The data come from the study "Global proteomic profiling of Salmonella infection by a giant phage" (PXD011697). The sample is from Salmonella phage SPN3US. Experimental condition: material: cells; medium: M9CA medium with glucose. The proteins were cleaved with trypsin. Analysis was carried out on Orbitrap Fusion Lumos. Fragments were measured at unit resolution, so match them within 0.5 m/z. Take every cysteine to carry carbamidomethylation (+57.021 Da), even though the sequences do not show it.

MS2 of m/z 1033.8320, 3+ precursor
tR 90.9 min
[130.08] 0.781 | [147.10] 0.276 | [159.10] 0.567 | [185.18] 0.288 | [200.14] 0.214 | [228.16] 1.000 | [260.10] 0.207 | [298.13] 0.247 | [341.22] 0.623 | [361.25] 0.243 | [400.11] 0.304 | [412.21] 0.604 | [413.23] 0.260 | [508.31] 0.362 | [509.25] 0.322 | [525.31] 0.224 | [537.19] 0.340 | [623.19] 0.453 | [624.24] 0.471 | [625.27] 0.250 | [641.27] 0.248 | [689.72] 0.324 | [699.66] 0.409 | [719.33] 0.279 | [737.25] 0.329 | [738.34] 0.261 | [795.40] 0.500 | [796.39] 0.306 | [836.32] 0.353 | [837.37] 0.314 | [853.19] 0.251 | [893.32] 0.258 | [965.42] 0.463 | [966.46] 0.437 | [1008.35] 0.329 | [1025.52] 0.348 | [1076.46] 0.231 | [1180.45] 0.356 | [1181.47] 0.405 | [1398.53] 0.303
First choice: FDHHSIVGDNWSPSLNLSQGLGDDFTLK 0.99
Chemical formula: C138H203N37O45 | Calculated mass: 3098.4734 Da | Precursor mass error: +0.3 ppm | Cleavages seen: 17 of 27 | Precursor neutral mass: 3098.474 Da
Marked peaks:
m/z 159.10: imm W
m/z 795.40: y7
m/z 624.24: b5
m/z 965.42: y9
m/z 623.19: y5
m/z 1181.47: b22++
m/z 508.31: y4
m/z 1180.45: y11
m/z 836.32: b7
m/z 537.19: b4
m/z 737.25: b6
m/z 1008.35: b9
m/z 796.39: y7 isotope
m/z 400.11: b3
m/z 719.33: b6-H2O
m/z 147.10: y1
m/z 738.34: y6
m/z 893.32: b8
m/z 853.19: y16++
m/z 625.27: b5 isotope
m/z 361.25: y3
m/z 1076.46: y10-NH3
m/z 260.10: y2